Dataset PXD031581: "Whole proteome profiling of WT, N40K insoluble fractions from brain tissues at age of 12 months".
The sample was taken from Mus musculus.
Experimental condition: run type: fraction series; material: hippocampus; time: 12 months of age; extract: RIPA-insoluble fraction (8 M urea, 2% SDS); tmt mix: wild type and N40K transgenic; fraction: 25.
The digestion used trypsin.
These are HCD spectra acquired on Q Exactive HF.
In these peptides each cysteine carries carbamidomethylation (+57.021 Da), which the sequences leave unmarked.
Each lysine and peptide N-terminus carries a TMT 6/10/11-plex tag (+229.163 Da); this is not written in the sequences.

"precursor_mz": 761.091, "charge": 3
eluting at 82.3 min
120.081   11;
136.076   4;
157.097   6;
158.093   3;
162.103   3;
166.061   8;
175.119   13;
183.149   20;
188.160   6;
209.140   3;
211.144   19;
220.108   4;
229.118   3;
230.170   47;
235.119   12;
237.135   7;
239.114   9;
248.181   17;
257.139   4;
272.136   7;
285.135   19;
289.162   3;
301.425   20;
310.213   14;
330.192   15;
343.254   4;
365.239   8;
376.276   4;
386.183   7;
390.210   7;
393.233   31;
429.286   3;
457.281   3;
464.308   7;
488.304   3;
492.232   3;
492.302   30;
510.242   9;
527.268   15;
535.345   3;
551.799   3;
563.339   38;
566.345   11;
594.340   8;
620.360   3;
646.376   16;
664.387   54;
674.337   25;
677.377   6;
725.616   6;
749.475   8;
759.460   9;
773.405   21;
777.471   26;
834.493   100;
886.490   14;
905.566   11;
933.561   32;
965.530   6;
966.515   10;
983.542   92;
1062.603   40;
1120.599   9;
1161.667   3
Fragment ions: 120.081 immonium F, 136.076 immonium Y, 157.097 internal-GV, 158.093 y(1)-NH3, 175.119 y(1), 183.149 internal-PL-CO, 209.140 internal-VH-CO, 211.144 internal-PL, 229.118 internal-VE, 230.170 tag ion, 235.119 internal-HP, 237.135 internal-VH, 239.114 internal-HT, 257.139 internal-FH-CO, 272.136 y(2)-NH3, 285.135 internal-FH, 289.162 y(2), 310.213 internal-PLV, 365.239 a(1), 386.183 internal-FHT, 390.210 y(3), 393.233 b(1), 457.281 internal-PLVF, 464.308 a(2), 492.302 b(2), 510.242 y(4)-NH3, 527.268 y(4), 535.345 a(3), 551.799 y(9)-H2O++, 563.339 b(3), 594.340 internal-PLVFH, 646.376 b(4)-H2O, 664.387 b(4), 674.337 y(5), 749.475 a(5), 759.460 b(5)-H2O, 773.405 y(6), 777.471 b(5), 834.493 b(6), 886.490 y(7), 905.566 a(7), 933.561 b(7), 965.530 y(8)-H2O, 966.515 y(8)-NH3, 983.542 y(8), 1062.603 b(8), 1120.599 y(9), 1161.667 b(9)
Call: YVATLGVEVHPLVFHTNR
Probability correct: 99%
Modifications: only the fixed ones | Elemental formula: C103[13C]4H166N27[15N]O27 | Monoisotopic mass: 2280.2582 Da | Explained intensity: 88% | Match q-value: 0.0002 | Protein match: GTP-binding nuclear protein Ran (Ran, P62827) | Species: Mus musculus | Precursor neutral mass: 2280.251 Da